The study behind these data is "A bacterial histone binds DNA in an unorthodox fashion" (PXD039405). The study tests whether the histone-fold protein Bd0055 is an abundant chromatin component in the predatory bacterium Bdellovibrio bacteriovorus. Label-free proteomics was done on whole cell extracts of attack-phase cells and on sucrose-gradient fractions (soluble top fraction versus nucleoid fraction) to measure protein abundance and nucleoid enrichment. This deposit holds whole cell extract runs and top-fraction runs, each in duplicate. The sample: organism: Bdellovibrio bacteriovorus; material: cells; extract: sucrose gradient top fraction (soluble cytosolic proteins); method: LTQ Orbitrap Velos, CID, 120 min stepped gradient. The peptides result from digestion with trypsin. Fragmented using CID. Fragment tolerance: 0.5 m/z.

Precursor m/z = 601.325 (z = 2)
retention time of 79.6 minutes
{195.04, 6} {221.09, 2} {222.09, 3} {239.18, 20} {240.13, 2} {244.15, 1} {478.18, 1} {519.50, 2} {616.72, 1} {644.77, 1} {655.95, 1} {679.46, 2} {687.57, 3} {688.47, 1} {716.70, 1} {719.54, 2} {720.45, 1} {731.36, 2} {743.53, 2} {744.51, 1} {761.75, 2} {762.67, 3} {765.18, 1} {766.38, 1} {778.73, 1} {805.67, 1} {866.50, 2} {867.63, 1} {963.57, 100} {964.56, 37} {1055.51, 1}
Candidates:
#1 THPFLQSMLK	99%
Mods: none | Calculated monoisotopic mass: 1200.6325 Da | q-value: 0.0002
Ion assignments:
y6 719.54
y7 866.50
y8 963.57
b2 239.18
b2-NH3 222.09
y6 isotope 720.45
y7 isotope 867.63
y8 isotope 964.56